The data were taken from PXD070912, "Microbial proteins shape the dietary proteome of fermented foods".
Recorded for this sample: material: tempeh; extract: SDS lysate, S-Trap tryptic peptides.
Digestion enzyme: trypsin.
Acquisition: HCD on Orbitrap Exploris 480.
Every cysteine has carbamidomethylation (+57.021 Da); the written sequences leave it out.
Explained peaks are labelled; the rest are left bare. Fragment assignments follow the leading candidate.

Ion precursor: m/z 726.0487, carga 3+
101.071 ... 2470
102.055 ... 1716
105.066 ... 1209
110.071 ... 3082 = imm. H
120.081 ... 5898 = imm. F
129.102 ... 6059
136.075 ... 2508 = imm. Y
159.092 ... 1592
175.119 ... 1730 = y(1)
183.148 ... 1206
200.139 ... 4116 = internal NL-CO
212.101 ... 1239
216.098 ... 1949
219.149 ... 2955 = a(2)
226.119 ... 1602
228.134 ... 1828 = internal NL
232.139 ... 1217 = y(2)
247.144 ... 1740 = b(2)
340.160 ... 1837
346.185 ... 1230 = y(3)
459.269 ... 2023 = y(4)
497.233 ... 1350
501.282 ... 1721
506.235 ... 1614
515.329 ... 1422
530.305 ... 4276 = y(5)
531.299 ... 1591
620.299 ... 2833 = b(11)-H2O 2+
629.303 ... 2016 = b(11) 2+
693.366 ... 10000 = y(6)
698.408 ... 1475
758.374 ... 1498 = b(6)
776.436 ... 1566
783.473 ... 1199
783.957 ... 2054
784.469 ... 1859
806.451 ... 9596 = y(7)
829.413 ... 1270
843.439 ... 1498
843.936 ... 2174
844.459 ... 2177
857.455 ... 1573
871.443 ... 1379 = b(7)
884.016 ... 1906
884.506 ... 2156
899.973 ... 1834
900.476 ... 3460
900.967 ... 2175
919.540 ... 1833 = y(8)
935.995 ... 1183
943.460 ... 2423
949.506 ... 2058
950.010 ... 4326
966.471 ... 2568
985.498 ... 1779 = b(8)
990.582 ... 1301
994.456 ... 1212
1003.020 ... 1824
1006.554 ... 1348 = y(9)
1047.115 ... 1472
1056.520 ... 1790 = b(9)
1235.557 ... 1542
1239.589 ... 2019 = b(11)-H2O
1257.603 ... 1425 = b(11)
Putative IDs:
#1 FVPHYNLNANSIIYALNGR - 0.99
Calculated monoisotopic mass: 2175.1225 Da | Precursor mass error: +0.8 ppm | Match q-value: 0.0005